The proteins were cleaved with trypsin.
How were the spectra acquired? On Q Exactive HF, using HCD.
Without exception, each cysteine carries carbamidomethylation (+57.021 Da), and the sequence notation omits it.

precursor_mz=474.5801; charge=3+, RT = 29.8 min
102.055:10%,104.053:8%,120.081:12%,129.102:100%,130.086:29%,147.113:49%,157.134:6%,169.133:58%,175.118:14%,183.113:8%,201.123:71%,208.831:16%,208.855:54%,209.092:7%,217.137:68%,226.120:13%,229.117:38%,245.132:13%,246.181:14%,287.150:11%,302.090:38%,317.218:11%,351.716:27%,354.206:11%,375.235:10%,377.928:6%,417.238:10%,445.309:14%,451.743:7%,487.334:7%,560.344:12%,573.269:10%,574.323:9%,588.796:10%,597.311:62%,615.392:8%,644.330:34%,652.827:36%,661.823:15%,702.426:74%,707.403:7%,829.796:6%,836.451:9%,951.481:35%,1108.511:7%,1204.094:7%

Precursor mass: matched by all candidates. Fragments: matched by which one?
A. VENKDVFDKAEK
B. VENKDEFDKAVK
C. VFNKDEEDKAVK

Answer: B
Count of matched b and y ions: 6 for A, 12 for B and 6 for C.

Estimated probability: 99%
Fragment ions: y1-H2O+ (129.10) | a2+ (201.12) | y10++ (597.31) | y1+ (147.11) | b2+ (229.12) | y11-H2O++ (652.83) | y8+ (951.48) | y1-NH3+ (130.09) | y11++ (661.82) | y2+ (246.18) | y4+ (445.31) | imm. F (120.08) | y5+ (560.34) | y3+ (317.22) | y6++ (354.21) | imm. E (102.06) | y10-NH3++ (588.80) | y7+ (836.45) | y6+ (707.40)